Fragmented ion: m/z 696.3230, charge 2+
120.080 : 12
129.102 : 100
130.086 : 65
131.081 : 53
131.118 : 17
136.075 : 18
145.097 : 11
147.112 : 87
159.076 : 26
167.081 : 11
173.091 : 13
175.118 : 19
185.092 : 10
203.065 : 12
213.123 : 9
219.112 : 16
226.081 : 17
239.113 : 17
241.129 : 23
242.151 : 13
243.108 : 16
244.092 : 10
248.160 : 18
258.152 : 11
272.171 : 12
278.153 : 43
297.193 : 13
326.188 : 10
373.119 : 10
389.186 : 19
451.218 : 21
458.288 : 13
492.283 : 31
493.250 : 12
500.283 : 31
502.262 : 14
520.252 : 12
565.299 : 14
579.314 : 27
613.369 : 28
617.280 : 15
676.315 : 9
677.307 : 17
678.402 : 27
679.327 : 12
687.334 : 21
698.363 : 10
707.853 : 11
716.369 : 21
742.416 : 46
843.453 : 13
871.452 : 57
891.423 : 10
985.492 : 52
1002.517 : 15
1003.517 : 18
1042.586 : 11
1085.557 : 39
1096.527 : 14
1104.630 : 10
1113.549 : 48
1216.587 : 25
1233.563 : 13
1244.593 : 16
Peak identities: 120.08 (Imm-F), 129.10 (y1-H2O), 130.09 (y1-NH3), 131.08 (a2), 147.11 (y1), 159.08 (b2), 248.16 (y2), 492.28 (y4), 493.25 (y9-H2O^2+), 502.26 (y9^2+), 579.31 (y5), 617.28 (y11^2+), 698.36 (y6-H2O), 716.37 (y6), 1003.52 (y9), 1233.56 (y11)
Best match: SAN[Deamidated]DSTVHSPFTK
Est. probability: 98%
Mods: deamidation on N3
Elemental formula: C59H90N16O23
Theoretical neutral mass: 1390.6365 Da
Precursor mass error: -3.6 ppm
Matched intensity: 36%
Bonds covered: 7 of 12
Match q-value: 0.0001
Neutral mass: 1390.631 Da
Residues the ladder does not order: S1-A2, N3-D4, S5-V7, P10-F11

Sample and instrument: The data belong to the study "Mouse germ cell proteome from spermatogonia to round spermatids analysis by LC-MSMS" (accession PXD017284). The origin of the sample is Mus musculus. The sample: material: male germ cells; fraction: fraction 1. Digestion was done with trypsin. Data were collected with HCD fragmentation on Q Exactive HF.